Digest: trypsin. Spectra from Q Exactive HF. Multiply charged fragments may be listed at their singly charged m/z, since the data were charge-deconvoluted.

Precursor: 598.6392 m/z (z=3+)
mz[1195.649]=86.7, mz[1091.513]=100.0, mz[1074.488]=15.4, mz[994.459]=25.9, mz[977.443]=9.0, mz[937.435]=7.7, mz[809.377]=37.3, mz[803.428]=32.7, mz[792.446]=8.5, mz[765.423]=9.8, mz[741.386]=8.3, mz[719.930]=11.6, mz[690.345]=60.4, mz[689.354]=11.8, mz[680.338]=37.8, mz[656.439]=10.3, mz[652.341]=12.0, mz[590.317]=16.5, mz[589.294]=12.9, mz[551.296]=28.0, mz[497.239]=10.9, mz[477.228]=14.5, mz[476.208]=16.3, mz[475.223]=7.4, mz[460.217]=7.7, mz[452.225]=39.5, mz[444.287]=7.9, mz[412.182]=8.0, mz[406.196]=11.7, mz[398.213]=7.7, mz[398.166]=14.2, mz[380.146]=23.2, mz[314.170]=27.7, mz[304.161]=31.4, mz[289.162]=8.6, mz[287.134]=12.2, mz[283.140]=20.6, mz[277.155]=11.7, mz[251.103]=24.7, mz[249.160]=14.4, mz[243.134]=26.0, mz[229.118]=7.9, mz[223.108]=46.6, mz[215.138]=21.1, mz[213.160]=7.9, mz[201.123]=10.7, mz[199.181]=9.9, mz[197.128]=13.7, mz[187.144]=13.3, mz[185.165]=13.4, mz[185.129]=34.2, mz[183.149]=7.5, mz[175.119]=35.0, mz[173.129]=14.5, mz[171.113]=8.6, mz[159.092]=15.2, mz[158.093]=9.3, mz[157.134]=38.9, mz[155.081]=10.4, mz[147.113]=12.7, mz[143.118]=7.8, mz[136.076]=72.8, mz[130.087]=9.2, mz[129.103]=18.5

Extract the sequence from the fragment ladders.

From precursor m/z 598.6392 and charge 3+, the neutral mass comes to 1792.896 Da.

The y ions, taken from the C-terminus, build up from water plus a proton (19.018):
y1 175.119: +156.101 = R
y2 289.162: +114.043 = N
y3 452.225: +163.063 = Y
y4 551.296: +99.071 = V
y5 680.338: +129.042 = E
y6 809.377: +129.039 = E
y7 937.435: +128.058 = Q
y8 994.459: +57.024 = G
y9 1091.513: +97.054 = P
Mass difference, last y ion to MH+: 702.39 = a stretch that the mass alone does not identify

We read the b series from the N-terminus, starting from a proton (1.007):
b2 185.129: +184.122 = a gap that may be A + L/I (this step gives no order)
b3 314.170: +129.041 = E
b5 590.317: +276.147 = a gap that may be L/I + Y (this step gives no order)

Across the two ladders, b 590.317 to the complement of y 1091.513: 113.08 = L/I

Sequence with mass gaps: [gap 184.122]E[gap 276.147]LPGQEEVYNR. L stands for leucine or isoleucine, which have the same mass.

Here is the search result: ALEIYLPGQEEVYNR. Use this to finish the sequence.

The gap of 184.122 is AL, calculated 184.121.
The gap of 276.147 is IY, calculated 276.147.
The whole peptide comes to 1792.900 Da, against 1792.896 measured.

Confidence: confident, 99%
What each peak is: [(136.076, "imm(Y)"), (155.081, "internal PG"), (157.134, "a2+"), (158.093, "y1-NH3+"), (175.119, "y1+"), (185.129, "b2+"), (201.123, "internal EV-CO"), (215.138, "internal LE-CO"), (229.118, "internal EV"), (243.134, "internal LE"), (249.160, "internal IY-CO"), (277.155, "internal IY"), (283.140, "internal PGQ"), (289.162, "y2+"), (314.170, "b3+"), (406.196, "internal EIY"), (412.182, "internal PGQE"), (452.225, "y3+"), (460.217, "y7-H2O++"), (551.296, "y4+"), (590.317, "b5+"), (680.338, "y5+"), (809.377, "y6+"), (937.435, "y7+"), (977.443, "y8-NH3+"), (994.459, "y8+"), (1074.488, "y9-NH3+"), (1091.513, "y9+")]